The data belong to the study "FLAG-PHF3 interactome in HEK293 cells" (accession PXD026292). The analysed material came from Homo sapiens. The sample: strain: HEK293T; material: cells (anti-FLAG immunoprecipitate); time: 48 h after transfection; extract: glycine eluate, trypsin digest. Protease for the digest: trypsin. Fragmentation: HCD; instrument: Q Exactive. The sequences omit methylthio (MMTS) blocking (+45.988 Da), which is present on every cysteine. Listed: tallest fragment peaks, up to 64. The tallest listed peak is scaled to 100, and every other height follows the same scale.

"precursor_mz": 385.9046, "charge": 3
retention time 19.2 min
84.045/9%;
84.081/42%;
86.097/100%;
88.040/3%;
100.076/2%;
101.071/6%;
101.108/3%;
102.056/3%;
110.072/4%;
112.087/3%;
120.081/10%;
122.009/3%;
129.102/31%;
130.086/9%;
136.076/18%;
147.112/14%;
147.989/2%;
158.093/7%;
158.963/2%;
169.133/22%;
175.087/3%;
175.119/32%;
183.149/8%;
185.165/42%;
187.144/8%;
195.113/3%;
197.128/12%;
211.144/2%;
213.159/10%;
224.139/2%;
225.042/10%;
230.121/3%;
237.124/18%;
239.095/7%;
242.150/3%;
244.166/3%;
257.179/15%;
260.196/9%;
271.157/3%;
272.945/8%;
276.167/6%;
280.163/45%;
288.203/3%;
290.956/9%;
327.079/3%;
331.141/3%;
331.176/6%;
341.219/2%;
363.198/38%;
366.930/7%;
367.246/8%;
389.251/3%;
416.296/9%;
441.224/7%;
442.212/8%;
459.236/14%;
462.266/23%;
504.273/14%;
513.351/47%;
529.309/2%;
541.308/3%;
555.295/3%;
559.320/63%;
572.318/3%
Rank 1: KW[+15.9949]QLAPLRK
Confidence: favoured
Neutral mass: 1154.692 Da
Ions assigned: 147.112 [y1], 416.296 [y3], 513.351 [y4], 257.179 [y4++], 331.176 [b2], 459.236 [b3], 230.121 [b3++], 572.318 [b4], 129.102 [y1-H2O], 130.086 [y1-NH3], 441.224 [b3-H2O], 442.212 [b3-NH3], 555.295 [b4-NH3], 101.108 [a1], 367.246 [int PLR], 84.045 [imm Q-NH3], 84.081 [imm K-NH3], 86.097 [imm L/I], 101.071 [imm Q], 112.087 [imm R-NH3]